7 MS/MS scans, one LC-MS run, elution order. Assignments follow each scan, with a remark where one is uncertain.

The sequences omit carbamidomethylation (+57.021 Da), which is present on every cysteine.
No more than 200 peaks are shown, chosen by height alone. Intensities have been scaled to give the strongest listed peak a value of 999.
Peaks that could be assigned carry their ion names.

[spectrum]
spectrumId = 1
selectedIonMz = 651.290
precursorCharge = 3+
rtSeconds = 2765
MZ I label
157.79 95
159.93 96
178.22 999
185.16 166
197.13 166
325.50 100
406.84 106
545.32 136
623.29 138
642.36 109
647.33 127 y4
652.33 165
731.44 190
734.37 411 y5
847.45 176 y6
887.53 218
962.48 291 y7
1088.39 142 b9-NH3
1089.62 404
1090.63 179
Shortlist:
- QLQDSCEEDLSEK[+114.0429]EK	favoured
- QLQDSCEEDLSEKEK[+114.0429]	outside chance

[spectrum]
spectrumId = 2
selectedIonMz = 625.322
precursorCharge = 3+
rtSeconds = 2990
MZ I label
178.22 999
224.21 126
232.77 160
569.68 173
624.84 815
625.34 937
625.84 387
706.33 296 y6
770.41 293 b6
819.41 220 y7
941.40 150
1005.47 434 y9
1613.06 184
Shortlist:
- K[+114.0429]DNKVAVGELTDEDVK	uncertain
- KDNK[+114.0429]VAVGELTDEDVK	uncertain

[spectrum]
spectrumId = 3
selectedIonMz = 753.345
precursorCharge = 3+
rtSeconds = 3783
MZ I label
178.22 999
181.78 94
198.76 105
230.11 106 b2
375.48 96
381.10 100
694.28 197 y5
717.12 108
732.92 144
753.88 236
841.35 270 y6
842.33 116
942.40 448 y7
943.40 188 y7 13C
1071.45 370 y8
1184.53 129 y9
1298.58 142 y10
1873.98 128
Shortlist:
- QTSQCLK[+114.0429]NLETFCEETR	probable
Intensity explained: 47%
Residues whose order the peaks leave open: Q1-T2, S3-K7, C13-R17

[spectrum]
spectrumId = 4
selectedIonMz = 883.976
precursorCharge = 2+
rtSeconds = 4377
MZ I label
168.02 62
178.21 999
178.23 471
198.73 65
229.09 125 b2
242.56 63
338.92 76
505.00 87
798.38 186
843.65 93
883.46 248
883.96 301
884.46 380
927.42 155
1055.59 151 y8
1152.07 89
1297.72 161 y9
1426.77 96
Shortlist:
- NNLQK[+114.0429]YIEIYVQK	probable
Intensity explained: 11%
Residues whose order the peaks leave open: L3-Q4, Y6-K13

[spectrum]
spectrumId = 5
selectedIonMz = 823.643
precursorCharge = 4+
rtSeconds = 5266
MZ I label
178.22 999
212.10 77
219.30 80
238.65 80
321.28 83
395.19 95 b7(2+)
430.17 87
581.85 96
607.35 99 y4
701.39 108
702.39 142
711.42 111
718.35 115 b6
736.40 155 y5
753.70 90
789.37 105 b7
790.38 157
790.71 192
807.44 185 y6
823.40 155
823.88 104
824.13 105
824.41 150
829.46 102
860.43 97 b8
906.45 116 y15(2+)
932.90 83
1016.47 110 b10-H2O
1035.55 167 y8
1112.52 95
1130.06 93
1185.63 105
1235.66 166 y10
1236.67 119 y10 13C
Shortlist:
- DKLTEMAASSQGNFEGNFESLDLAEFAK[+114.0429]K	probable
Intensity explained: 32%
Residues whose order the peaks leave open: D1-M6, S9-F14, E15-E19, S20-L21, D22-L23, F26-K29

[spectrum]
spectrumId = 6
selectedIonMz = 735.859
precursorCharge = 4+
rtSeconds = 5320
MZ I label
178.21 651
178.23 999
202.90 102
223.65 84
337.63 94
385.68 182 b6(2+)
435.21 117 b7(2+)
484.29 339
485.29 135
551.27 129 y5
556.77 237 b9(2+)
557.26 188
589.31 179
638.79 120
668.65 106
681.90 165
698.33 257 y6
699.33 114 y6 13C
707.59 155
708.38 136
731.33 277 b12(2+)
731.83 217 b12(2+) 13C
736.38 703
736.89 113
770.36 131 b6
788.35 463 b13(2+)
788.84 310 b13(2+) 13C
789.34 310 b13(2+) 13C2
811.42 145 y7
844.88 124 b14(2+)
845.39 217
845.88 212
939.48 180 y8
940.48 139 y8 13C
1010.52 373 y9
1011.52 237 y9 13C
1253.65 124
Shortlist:
- RVDFHDVQDYADNIK[+114.0429]AQLFETSSK	probable
Intensity explained: 45%
Residues whose order the peaks leave open: R1-D6, Q8-D9, Y10-D12, E20-K24

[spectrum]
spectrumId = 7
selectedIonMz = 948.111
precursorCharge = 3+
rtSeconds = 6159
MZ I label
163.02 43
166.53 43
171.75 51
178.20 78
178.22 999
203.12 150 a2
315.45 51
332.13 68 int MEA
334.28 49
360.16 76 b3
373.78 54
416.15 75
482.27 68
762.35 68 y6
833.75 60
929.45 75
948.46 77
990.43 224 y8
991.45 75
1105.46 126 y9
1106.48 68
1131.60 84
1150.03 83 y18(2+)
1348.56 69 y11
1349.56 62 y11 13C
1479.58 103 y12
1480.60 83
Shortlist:
- VMEALSLYTK[+114.0429]LMNEDPMYSMYAK	probable
Intensity explained: 34%
Residues whose order the peaks leave open: V1-E3, A4-L5, S6-L11, N13-E14, P16-M17, Y18-K23

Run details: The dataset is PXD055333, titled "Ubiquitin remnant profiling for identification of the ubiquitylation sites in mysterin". Sample: Homo sapiens. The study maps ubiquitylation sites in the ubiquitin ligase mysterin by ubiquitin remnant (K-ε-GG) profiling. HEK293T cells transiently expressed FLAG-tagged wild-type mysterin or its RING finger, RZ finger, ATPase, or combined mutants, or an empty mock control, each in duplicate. Conditions of this sample: strain: HEK293T; material: cells; extract: K-ε-GG ubiquitin remnant peptide enrichment. The enzyme used for digestion was trypsin. Acquisition: HCD on Orbitrap Fusion Lumos.